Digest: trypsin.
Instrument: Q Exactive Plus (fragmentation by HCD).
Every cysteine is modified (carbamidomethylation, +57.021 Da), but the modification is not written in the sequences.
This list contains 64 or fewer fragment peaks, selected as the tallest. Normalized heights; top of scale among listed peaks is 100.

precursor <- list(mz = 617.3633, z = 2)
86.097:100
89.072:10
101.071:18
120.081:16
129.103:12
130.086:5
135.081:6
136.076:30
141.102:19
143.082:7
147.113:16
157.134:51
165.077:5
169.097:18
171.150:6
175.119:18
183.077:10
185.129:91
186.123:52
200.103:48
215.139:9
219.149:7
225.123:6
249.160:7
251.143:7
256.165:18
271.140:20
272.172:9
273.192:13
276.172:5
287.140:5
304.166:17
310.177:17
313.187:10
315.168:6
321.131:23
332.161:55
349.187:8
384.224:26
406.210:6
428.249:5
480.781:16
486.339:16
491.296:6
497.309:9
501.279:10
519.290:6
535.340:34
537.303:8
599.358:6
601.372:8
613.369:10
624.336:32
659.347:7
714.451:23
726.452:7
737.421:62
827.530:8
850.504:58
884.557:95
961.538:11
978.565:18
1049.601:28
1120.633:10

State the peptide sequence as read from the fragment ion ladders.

Precursor m/z = 617.3633, charge = 2+, neutral mass = 1232.712 Da.

The y ions, taken from the C-terminus, build up from water plus a proton (19.018):
y1 147.113: +128.095 = K
y2 310.177: +163.064 = Y
y4 537.303: +227.126 = a mass that would fit A + R, or L/I + N, or Q + V
y5 624.336: +87.033 = S
y6 737.421: +113.085 = L/I
y7 850.504: +113.083 = L/I
y8 978.565: +128.061 = Q
y9 1049.601: +71.036 = A
y10 1120.633: +71.032 = A
Final y -> MH+: 113.09 = L/I

The b series goes from the N-terminus, and its starting value is a proton (1.007):
b2 185.129: +184.122 = a mass that would fit A + L/I
b3 256.165: +71.036 = A
b4 384.224: +128.059 = Q
b5 497.309: +113.085 = L/I

The steps fix LAAQLLS<gap 227.126>YK, where a mass stands for residues that they leave open. Mass does not tell L from I, so L stands for either.

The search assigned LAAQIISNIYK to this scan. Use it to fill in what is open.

227.126 = NI (calculated 227.127)
Its calculated mass is 1232.713 Da, and the precursor gives 1232.712.

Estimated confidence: 99%
Explained peaks: y1 147.113; y2 310.177; y4 537.303; y5 624.336; y6 737.421; y7 850.504; y8 978.565; y9 1049.601; y10 1120.633; b2 185.129; b3 256.165; b4 384.224; b5 497.309; y1-H2O 129.103; y1-NH3 130.086; y4-H2O 519.290; y8-NH3 961.538; y8-H2O^2 480.781; a2 157.134; AA internal 143.082; AQ internal 200.103; AAQ internal 271.140; AQI internal 313.187; ISN internal 315.168; IISN internal 428.249; L/I immonium 86.097; Q immonium 101.071; Y immonium 136.076